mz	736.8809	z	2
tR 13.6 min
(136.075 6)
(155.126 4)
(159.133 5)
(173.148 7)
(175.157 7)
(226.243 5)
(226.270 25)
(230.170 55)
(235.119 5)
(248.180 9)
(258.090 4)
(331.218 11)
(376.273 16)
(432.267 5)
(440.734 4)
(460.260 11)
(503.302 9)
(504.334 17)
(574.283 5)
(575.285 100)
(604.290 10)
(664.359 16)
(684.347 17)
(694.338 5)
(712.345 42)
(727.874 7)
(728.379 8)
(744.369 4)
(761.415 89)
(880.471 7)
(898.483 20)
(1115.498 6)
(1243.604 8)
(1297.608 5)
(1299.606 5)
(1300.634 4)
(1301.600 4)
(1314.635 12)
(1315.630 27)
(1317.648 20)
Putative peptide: [TMT6plex]-TEDHPC[Carbamidomethyl]QK[TMT6plex] (almost certain)
Modifications: a TMT 6/10/11-plex tag on the N-terminus, carbamidomethylation on C6 and a TMT 6/10/11-plex tag on K8
Share of listed intensity explained: 68%
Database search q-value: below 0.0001
Protein: DNA-directed RNA polymerase II subunit RPB9 (POLR2I, P36954)
Residues whose order the peaks leave open: none
Fragment ions: 575.285 is b3, 761.415 is y4, 230.170 is intact tag, 712.345 is b4, 898.483 is y5, 684.347 is a4, 504.334 is y2, 376.273 is y1, 664.359 is y3, 460.260 is b2, 331.218 is b1, 728.379 is parent-H2O++ M+1, 727.874 is parent-H2O++, 432.267 is a2, 694.338 is b4-H2O, 235.119 is int HP, 258.090 is int PC[Carbamidomethyl]

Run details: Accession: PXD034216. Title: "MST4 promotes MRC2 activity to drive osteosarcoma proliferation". Material from Homo sapiens was analysed. Sample details: strain: SaOS-2; material: osteosarcoma cells; tmt mix: MST4 overexpression and empty vector control, three replicates each. The protease used was trypsin. Acquisition details: instrument Orbitrap Fusion, fragmentation HCD.